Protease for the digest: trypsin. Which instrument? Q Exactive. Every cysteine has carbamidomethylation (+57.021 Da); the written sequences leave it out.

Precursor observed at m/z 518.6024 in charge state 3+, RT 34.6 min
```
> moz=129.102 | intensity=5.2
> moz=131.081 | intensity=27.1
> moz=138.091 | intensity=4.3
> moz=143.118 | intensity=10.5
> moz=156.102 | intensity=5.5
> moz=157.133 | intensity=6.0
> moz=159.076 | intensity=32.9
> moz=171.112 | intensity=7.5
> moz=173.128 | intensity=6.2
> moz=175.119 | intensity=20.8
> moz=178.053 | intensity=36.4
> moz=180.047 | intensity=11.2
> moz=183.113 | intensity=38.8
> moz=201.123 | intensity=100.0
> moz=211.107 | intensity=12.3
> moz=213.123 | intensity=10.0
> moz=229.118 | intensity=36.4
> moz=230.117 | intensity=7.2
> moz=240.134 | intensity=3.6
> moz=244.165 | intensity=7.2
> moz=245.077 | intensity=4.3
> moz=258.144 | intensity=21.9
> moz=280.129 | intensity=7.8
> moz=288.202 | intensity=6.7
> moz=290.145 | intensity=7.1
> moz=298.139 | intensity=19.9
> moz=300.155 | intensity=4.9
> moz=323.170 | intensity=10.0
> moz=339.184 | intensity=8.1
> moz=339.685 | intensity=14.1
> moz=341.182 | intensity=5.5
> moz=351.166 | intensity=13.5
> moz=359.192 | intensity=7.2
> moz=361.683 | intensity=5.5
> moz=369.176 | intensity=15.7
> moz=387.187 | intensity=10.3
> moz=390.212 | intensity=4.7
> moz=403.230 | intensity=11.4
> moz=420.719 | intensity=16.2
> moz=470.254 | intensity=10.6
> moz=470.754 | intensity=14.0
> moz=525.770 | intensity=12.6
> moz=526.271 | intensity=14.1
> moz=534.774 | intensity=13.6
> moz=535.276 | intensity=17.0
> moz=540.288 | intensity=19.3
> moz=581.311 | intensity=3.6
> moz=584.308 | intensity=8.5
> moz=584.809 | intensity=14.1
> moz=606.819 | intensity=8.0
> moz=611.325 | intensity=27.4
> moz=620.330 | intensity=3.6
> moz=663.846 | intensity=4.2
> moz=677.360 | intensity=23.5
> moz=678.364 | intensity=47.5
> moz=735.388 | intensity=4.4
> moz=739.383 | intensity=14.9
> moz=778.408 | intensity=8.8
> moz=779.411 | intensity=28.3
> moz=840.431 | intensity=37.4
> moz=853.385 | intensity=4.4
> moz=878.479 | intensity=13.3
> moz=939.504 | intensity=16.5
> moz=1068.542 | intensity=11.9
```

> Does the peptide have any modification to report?
No modification to report.

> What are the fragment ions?
SA-CO internal (131.081), AV-CO internal (143.118), SA internal (159.076), AV internal (171.112), y1 (175.119), a2 (201.123), b2-H2O (211.107), b2 (229.118), VSA-H2O internal (240.134), VSA internal (258.144), y2 (290.145), b3-H2O (298.139), AVE internal (300.155), a4 (359.192), y6-NH3++ (361.683), b4-H2O (369.176), b4 (387.187), y3 (403.230), y7++ (420.719), y8++ (470.254), y9-H2O++ (525.770), y9-H2O++ isotope (526.271), y9++ (534.774), y9++ isotope (535.276), y4 (540.288), y10++ (584.308), y5 (611.325), y6 (739.383), y7 (840.431), y8 (939.504), y9 (1068.542)

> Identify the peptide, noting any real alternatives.
1. EVSAVEVTQAHLDR: 99%

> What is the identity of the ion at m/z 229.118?
The ion at m/z 229.118 is b2, corresponding to the first 2 residues (EV), charge 1+.

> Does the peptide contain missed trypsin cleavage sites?
There are none.

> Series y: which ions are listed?
y1, y2, y3, y4, y5, y6, y7, y8, y9 and y10.

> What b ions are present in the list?
b2 and b4.